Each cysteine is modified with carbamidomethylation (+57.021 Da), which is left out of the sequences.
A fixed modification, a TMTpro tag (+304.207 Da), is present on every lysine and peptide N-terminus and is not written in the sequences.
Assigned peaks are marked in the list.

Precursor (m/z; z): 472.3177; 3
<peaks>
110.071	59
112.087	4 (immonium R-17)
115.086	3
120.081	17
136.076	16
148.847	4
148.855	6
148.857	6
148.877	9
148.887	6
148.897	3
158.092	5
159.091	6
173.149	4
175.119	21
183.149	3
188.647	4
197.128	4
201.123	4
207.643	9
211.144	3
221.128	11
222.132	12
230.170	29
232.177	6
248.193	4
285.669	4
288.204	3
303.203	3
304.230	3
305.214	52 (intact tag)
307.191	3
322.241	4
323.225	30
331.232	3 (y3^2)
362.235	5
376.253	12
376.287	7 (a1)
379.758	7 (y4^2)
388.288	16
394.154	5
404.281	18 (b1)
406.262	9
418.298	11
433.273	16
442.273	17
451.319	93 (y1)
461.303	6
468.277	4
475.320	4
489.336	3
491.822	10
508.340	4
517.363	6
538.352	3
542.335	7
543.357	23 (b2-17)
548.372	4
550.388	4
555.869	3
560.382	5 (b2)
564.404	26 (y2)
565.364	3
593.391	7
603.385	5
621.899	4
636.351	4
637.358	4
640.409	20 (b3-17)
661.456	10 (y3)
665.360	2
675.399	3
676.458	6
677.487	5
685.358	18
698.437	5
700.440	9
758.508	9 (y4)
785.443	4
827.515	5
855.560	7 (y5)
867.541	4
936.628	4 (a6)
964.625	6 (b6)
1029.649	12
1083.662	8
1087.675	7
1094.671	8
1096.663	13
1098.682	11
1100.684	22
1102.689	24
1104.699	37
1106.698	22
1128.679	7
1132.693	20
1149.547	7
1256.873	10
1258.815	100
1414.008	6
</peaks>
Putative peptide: VRPPPLK [firm, 99%]
Precursor mass error: -0.3 ppm | Explained intensity: 26% | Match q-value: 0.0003 | Species: Mus musculus | Neutral mass: 1413.931 Da

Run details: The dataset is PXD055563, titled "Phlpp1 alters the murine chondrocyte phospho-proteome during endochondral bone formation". The specimen is from Mus musculus. Experimental condition: material: chondrocytes; extract: total protein (unenriched); fraction: 06. The enzyme used for digestion was trypsin. Instrument = Orbitrap Fusion Lumos.